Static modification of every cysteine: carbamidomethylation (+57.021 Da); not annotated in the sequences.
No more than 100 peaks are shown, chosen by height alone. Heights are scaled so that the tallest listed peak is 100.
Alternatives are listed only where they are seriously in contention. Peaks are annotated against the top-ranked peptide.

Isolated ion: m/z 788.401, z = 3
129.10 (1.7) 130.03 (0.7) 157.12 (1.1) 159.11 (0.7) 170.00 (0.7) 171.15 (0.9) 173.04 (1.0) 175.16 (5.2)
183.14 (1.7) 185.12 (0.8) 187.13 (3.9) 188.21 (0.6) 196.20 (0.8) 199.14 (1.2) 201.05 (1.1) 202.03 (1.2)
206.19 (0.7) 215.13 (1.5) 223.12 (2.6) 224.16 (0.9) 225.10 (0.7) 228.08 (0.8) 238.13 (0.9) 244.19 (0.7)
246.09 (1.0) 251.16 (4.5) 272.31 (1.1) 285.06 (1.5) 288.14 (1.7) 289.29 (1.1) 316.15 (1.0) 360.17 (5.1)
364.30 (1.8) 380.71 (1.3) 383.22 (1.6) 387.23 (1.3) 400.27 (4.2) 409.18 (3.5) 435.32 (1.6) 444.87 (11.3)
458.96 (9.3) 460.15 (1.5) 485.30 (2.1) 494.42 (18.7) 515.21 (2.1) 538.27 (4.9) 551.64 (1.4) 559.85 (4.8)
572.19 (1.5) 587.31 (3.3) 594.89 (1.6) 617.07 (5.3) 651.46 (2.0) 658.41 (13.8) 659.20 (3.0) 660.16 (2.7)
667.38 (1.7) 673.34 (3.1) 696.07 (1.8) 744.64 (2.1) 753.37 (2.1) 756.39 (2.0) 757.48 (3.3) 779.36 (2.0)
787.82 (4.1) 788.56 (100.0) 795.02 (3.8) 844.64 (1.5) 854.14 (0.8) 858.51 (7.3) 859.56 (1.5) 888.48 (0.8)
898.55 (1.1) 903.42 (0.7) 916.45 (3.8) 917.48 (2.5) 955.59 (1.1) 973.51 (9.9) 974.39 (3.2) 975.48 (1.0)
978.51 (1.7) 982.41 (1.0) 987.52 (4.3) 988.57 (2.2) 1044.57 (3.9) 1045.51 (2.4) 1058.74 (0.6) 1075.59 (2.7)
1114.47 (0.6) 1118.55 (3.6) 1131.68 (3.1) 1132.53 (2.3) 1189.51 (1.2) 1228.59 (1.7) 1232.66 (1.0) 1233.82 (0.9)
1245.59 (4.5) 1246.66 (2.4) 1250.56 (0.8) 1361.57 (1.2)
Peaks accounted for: 175.16 y1 | 360.17 y3 | 587.31 y5 | 658.41 y6 | 757.48 y7 | 858.51 y8 | 973.51 y9 | 1044.57 y10 | 1131.68 y11 | 1245.59 y12 | 667.38 y20 3+ | 251.16 b2 | 364.30 b3 | 435.32 b4 | 572.19 b5 | 673.34 b6 | 380.71 b7 2+ | 409.18 b8 2+ | 916.45 b9 | 458.96 b9 2+ | 987.52 b10 | 494.42 b10 2+ | 1118.55 b11 | 559.85 b11 2+ | 1232.66 b12 | 617.07 b12 2+ | 696.07 b14 2+ | 753.37 b15 2+ | 157.12 y1-H2O | 1228.59 y12-NH3 | 898.55 b9-H2O | 651.46 b13-H2O 2+ | 795.02 b16-H2O 2+ | 223.12 a2 | 859.56 y8 isotope | 917.48 b9 isotope | 974.39 y9 isotope | 988.57 b10 isotope | 1045.51 y10 isotope | 1132.53 y11 isotope | 1233.82 b12 isotope | 1246.66 y12 isotope
Putative peptide: HLLAHTSGVAMNSADTVAQVGQR (99%)
Theoretical neutral mass: 2362.1812 Da; Matched intensity: 46%; Bond coverage: 19 of 22; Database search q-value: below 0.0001

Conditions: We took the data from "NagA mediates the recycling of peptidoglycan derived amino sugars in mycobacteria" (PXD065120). Organism of origin: Mycolicibacterium smegmatis. Sample details: material: whole cells; medium: Middlebrook 7H9; time: mid-exponential phase (OD600 0.8); genotype: nagA deletion mutant. Protease: trypsin. Source instrument: Orbitrap Fusion. Fragment tolerance: 0.5 m/z.